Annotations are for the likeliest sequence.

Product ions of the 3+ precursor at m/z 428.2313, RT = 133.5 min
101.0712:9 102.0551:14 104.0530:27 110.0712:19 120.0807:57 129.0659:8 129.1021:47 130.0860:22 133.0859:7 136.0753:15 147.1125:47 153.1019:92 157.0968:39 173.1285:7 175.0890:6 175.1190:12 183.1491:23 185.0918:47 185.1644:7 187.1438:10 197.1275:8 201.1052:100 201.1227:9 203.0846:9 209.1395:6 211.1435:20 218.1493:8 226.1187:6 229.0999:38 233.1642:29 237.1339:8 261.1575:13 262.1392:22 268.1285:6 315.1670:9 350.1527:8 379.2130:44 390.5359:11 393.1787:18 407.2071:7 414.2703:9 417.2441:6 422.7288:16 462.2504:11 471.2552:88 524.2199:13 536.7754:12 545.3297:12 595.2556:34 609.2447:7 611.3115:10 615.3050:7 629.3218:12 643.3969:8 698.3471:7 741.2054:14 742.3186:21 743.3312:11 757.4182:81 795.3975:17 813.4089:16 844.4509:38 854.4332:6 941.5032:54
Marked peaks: {"y8^2": 471.2552, "y6": 757.4182, "y8": 941.5032, "y1-H2O": 129.1021, "y1": 147.1125, "y6^2": 379.2130, "y7": 844.4509, "M immonium": 104.0530, "a2": 183.1491, "y1-NH3": 130.0860, "y2": 262.1392, "b2": 211.1435, "y7^2": 422.7288, "E immonium": 102.0551, "y9^2": 536.7754, "y8-H2O^2": 462.2504, "y10^3": 390.5359, "internal-PERLD": 611.3115}
Possible peptides:
1) LPMPSPERLDK (prob. 99%)
Modified residues: none | Error: -2.4 ppm | Source protein: Large ribosomal subunit protein uL29m (MRPL47, Q9HD33) | Residues: 124-134 | Species: Homo sapiens | Measured neutral mass: 1281.672 Da | Order not fixed by the main ion series: P6-L9

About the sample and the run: The material is from Homo sapiens. The sample: material: cell line; strain: PEO4. Protein cleavage by trypsin. Fragmentation | HCD.